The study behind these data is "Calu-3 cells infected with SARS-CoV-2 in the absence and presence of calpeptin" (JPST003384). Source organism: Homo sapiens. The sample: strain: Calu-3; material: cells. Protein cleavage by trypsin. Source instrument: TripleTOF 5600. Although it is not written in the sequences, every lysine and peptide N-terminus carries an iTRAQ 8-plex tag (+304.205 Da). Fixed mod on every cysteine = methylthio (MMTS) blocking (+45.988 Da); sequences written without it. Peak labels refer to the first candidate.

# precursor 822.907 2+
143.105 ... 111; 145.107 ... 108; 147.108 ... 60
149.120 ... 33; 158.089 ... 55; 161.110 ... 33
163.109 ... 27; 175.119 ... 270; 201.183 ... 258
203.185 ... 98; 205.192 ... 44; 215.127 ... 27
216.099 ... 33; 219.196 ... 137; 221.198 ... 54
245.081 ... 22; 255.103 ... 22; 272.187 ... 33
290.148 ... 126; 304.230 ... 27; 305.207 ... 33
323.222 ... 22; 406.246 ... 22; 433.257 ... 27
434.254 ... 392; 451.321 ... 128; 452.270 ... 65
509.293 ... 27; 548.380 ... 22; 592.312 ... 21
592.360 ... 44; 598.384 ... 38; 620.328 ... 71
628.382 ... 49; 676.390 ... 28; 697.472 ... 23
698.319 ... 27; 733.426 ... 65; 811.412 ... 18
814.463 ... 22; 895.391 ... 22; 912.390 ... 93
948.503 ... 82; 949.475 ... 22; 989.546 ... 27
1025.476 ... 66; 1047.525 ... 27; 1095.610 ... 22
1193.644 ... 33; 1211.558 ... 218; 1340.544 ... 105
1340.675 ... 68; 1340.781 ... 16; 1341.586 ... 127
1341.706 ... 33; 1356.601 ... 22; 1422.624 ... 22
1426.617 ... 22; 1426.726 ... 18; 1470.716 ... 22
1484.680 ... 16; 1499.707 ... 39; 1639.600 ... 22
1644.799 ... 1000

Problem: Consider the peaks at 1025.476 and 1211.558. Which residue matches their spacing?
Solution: The observed gap, 186.082, agrees with the residue mass of tryptophan (W), 186.079.

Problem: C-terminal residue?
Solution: Arginine, R.

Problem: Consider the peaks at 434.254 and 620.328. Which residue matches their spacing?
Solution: The spacing of 186.074 matches tryptophan (W), whose residue mass is 186.079.

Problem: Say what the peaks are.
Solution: y1-NH3 at 158.089, y1 at 175.119, y2 at 290.148, b1 at 434.254, b2 at 620.328, b3 at 733.426, y7 at 912.390, b5 at 948.503, y8 at 1025.476, y9 at 1211.558, b9 at 1470.716, p at 1644.799

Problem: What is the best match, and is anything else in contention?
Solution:
1) EWLTNFMEDR, 99%

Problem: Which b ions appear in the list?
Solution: b1, b2, b3, b5 and b9.